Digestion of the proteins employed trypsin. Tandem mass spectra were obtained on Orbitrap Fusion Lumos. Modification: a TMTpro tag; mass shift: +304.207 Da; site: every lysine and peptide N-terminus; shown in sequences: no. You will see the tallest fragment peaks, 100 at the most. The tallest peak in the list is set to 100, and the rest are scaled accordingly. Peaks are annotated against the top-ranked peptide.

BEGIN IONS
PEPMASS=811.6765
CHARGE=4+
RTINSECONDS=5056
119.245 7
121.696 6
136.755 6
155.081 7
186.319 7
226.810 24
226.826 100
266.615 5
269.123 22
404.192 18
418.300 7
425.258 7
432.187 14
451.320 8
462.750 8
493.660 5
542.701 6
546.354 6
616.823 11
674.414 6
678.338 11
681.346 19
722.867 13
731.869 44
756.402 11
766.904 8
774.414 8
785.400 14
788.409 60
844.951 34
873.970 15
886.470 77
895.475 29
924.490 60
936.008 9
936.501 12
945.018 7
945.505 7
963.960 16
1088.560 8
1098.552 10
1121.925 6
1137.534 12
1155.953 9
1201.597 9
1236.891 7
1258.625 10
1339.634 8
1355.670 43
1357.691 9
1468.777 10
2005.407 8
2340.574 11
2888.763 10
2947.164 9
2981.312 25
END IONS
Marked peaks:
b13-H2O++ 886.470
y8+ 924.490
b11++ 788.409
b10++ 731.869
y12+ 1355.670
b12++ 844.951
b13++ 895.475
internal PGN 269.123
b9++ 681.346
internal PGNY 432.187
b10-H2O++ 722.867
b14-NH3++ 936.501
y12++ 678.338
b8++ 616.823
y6+ 756.402
y11+ 1258.625
y10+ 1201.597
b14-H2O++ 936.008
y8++ 462.750
b14++ 945.018
internal PG 155.081
Suggested sequence: VEGEERVEETLLTVPGNYPAYYAAIR - 90%
Modified residues: only the fixed ones | Intensity explained: 54% | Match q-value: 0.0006 | Observed mass: 3242.677 Da